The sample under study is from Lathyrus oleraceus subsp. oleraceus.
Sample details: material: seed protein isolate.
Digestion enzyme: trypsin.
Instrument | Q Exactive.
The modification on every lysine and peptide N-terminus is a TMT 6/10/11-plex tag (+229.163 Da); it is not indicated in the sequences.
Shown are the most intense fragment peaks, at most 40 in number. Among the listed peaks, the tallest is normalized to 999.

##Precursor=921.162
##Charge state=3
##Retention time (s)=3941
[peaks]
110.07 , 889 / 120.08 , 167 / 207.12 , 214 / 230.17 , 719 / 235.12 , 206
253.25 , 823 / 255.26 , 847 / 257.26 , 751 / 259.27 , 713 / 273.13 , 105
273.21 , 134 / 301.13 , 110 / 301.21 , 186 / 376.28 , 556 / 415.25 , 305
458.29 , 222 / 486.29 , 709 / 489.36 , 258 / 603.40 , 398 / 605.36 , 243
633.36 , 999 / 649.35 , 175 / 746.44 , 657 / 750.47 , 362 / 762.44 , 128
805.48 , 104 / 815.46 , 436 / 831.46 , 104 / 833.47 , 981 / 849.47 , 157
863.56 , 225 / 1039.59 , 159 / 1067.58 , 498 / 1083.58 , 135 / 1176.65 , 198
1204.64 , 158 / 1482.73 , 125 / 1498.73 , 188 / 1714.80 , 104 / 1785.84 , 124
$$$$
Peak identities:
- y1, 376.28
- y2, 489.36
- y3, 603.40
- y4, 750.47
- y5, 863.56
- b1, 301.21
- b2, 415.25
- b3, 486.29
- b4, 633.36
- b5, 746.44
- b6, 833.47
- b8, 1067.58
- b11, 1498.73
- b13, 1714.80
- b14, 1785.84
- b6-H2O, 815.46
- a1, 273.21
- a3, 458.29
- a4, 605.36
- a6, 805.48
- a8, 1039.59
- internal PH-CO, 207.12
- internal PH, 235.12
- imm(H), 110.07
- imm(F), 120.08
- whole tag, 230.17
Suggested sequence: ANAFLSPHH[Oxidation]YDSEAILFNIK (speculative, 20%); or ANAFLSPH[Oxidation]HYDSEAILFNIK (speculative, 10%); or ANAFLSP[Oxidation]HHYDSEAILFNIK (speculative, 10%)
The site of the modification is ambiguous.